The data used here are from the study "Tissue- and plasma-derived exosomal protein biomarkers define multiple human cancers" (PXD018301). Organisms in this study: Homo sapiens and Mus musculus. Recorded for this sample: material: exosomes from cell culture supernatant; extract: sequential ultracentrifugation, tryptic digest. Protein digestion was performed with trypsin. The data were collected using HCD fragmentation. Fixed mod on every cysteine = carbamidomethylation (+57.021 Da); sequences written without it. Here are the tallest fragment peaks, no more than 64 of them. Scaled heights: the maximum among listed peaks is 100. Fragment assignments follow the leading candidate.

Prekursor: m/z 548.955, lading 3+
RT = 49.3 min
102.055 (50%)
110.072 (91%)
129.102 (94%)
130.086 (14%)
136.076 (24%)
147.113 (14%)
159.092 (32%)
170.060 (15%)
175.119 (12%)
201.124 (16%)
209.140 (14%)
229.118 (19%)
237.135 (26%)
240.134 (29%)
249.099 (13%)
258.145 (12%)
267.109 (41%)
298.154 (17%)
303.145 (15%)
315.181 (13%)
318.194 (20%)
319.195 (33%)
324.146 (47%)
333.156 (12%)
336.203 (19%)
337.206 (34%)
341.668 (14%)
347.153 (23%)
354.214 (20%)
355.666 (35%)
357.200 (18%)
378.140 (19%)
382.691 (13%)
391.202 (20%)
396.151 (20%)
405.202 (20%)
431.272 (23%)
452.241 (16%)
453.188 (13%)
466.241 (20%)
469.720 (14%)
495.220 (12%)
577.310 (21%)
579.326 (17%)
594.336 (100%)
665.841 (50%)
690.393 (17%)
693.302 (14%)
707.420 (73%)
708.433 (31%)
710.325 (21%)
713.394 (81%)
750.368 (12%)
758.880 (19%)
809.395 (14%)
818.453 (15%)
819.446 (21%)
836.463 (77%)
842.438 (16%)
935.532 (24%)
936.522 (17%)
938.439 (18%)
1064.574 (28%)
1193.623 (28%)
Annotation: 594.336 y4; 129.102 y1-18; 110.072 imm H; 836.463 y6; 707.420 y5; 665.841 y10(2+); 102.055 imm E; 324.146 WH internal; 267.109 HE internal; 355.666 b5(2+); 159.092 imm W; 1064.574 y8; 1193.623 y9; 935.532 y7; 136.076 imm Y; 347.153 b5-17(2+); 431.272 y3; 710.325 b5; 577.310 y4-17; 405.202 b6(2+); 354.214 y5(2+); 396.151 HEE internal; 378.140 HEE-18 internal; 758.880 y11(2+); 229.118 EV internal; 938.439 b7; 298.154 b2-17; 690.393 y5-17; 452.241 b3; 201.124 EV-28 internal; 818.453 y6-18; 147.113 y1; 469.720 b7(2+); 809.395 b6; 693.302 b5-17; 130.086 y1-17; 453.188 WHE internal; 315.181 b2; 249.099 HE-18 internal; 495.220 HEEV internal; 750.368 y11-17(2+); 258.145 y2-17
Match: KWHEEVEIYRQK
Match probability: 0.99
PTMs: none | Molecular formula: C75H113N21O21 | Matched intensity: 71% | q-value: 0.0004 | Order taken from the database: R10-Q11